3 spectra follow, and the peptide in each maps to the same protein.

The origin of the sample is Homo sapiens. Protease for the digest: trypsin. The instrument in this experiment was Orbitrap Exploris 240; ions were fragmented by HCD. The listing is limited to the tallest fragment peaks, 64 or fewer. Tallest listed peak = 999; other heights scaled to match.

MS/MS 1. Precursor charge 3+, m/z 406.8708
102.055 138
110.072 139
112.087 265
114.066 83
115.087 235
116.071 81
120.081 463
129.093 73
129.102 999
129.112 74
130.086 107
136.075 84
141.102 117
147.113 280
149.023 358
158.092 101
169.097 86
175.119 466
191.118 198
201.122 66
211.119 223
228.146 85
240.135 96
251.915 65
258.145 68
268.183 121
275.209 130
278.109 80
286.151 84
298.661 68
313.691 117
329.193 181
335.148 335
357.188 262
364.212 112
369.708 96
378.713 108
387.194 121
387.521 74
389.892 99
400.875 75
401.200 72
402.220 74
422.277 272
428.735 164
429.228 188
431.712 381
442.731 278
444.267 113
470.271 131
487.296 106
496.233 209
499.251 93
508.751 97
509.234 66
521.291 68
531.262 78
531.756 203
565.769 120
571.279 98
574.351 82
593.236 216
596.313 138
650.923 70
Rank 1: ARELREEC[Carbamidomethyl]R
Assignment confidence: 99%
Annotation:
102.055 138 immonium E
110.072 139 unknown
112.087 265 immonium R-NH3
114.066 83 unknown
115.087 235 unknown
116.071 81 unknown
120.081 463 unknown
129.093 73 unknown
129.102 999 unknown
129.112 74 immonium R
130.086 107 unknown
136.075 84 unknown
141.102 117 unknown
147.113 280 unknown
149.023 358 unknown
158.092 101 y1-NH3
169.097 86 unknown
175.119 466 y1
191.118 198 unknown
201.122 66 unknown
211.119 223 b2-NH3
228.146 85 b2
240.135 96 unknown
251.915 65 unknown
258.145 68 unknown
268.183 121 unknown
275.209 130 unknown
278.109 80 unknown
286.151 84 unknown
298.661 68 unknown
313.691 117 b5++
329.193 181 a3
335.148 335 y2
357.188 262 b3
364.212 112 unknown
369.708 96 unknown
378.713 108 unknown
387.194 121 unknown
387.521 74 unknown
389.892 99 unknown
400.875 75 parent-H2O+++
401.200 72 parent-NH3+++
402.220 74 unknown
422.277 272 unknown
428.735 164 unknown
429.228 188 unknown
431.712 381 y6++
442.731 278 b7++
444.267 113 unknown
470.271 131 b4
487.296 106 unknown
496.233 209 y7++
499.251 93 unknown
508.751 97 unknown
509.234 66 unknown
521.291 68 unknown
531.262 78 unknown
531.756 203 unknown
565.769 120 y8-NH3++
571.279 98 unknown
574.351 82 unknown
593.236 216 y4
596.313 138 unknown
650.923 70 unknown

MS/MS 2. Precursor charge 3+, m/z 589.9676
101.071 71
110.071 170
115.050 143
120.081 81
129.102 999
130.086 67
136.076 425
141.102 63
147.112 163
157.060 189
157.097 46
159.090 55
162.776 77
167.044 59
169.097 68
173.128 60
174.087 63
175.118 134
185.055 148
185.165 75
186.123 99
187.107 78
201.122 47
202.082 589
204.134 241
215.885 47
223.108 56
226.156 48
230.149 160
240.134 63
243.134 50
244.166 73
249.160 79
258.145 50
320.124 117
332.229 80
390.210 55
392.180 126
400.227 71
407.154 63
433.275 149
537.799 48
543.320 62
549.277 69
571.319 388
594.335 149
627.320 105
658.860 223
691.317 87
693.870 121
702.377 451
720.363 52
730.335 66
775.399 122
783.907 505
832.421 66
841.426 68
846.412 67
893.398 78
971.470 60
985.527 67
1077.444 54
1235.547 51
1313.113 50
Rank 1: SNYSELREDIQTKGK
Assignment confidence: 99%
Annotation:
101.071 71 immonium Q
110.071 170 unknown
115.050 143 unknown
120.081 81 unknown
129.102 999 y1-H2O
130.086 67 y1-NH3
136.076 425 immonium Y
141.102 63 unknown
147.112 163 y1
157.060 189 unknown
157.097 46 unknown
159.090 55 unknown
162.776 77 unknown
167.044 59 unknown
169.097 68 unknown
173.128 60 unknown
174.087 63 a2
175.118 134 unknown
185.055 148 b2-NH3
185.165 75 unknown
186.123 99 y2-H2O
187.107 78 y2-NH3
201.122 47 unknown
202.082 589 b2
204.134 241 y2
215.885 47 unknown
223.108 56 unknown
226.156 48 unknown
230.149 160 internal TK
240.134 63 unknown
243.134 50 internal EL
244.166 73 unknown
249.160 79 unknown
258.145 50 unknown
320.124 117 unknown
332.229 80 y3
390.210 55 unknown
392.180 126 unknown
400.227 71 unknown
407.154 63 unknown
433.275 149 y4
537.799 48 y9++
543.320 62 y5-H2O
549.277 69 unknown
571.319 388 unknown
594.335 149 y10++
627.320 105 unknown
658.860 223 y11++
691.317 87 unknown
693.870 121 y12-NH3++
702.377 451 y12++
720.363 52 unknown
730.335 66 unknown
775.399 122 y13-NH3++
783.907 505 y13++
832.421 66 y14-NH3++
841.426 68 unknown
846.412 67 unknown
893.398 78 unknown
971.470 60 unknown
985.527 67 unknown
1077.444 54 b9-NH3
1235.547 51 unknown
1313.113 50 unknown

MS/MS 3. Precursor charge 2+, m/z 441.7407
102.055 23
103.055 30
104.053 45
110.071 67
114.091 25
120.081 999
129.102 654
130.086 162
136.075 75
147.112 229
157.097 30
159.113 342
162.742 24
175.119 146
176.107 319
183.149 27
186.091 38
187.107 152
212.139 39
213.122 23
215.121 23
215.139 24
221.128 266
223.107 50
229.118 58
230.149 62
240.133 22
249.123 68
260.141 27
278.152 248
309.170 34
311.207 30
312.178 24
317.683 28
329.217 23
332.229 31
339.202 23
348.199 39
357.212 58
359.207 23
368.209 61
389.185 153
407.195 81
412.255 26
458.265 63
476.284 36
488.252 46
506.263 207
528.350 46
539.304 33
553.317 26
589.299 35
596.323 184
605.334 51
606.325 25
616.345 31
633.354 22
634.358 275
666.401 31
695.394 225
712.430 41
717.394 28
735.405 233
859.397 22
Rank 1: FTKVEMK
Assignment confidence: 99%
Annotation:
102.055 23 immonium E
103.055 30 unknown
104.053 45 immonium M
110.071 67 unknown
114.091 25 unknown
120.081 999 immonium F
129.102 654 y1-H2O
130.086 162 y1-NH3
136.075 75 unknown
147.112 229 y1
157.097 30 unknown
159.113 342 unknown
162.742 24 unknown
175.119 146 unknown
176.107 319 unknown
183.149 27 unknown
186.091 38 unknown
187.107 152 unknown
212.139 39 internal TK-H2O
213.122 23 unknown
215.121 23 unknown
215.139 24 unknown
221.128 266 a2
223.107 50 unknown
229.118 58 internal VE
230.149 62 internal TK
240.133 22 unknown
249.123 68 b2
260.141 27 y2-H2O
278.152 248 y2
309.170 34 y5-NH3++
311.207 30 internal TKV-H2O
312.178 24 unknown
317.683 28 y5++
329.217 23 internal TKV
332.229 31 unknown
339.202 23 internal KVE-H2O
348.199 39 unknown
357.212 58 internal KVE
359.207 23 b3-H2O
368.209 61 y6++
389.185 153 y3-H2O
407.195 81 y3
412.255 26 unknown
458.265 63 unknown
476.284 36 b4
488.252 46 y4-H2O
506.263 207 y4
528.350 46 unknown
539.304 33 unknown
553.317 26 unknown
589.299 35 unknown
596.323 184 unknown
605.334 51 b5
606.325 25 unknown
616.345 31 y5-H2O
633.354 22 unknown
634.358 275 y5
666.401 31 unknown
695.394 225 unknown
712.430 41 unknown
717.394 28 y6-H2O
735.405 233 y6
859.397 22 unknown

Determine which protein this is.
LINE-1 retrotransposable element ORF1 protein (L1RE1, Q9UN81).

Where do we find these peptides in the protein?
SNYSELREDIQTKGK (50-64), ARELREECR (97-105), FTKVEMK (221-227).

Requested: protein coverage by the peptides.
31 of 338 residues (9%).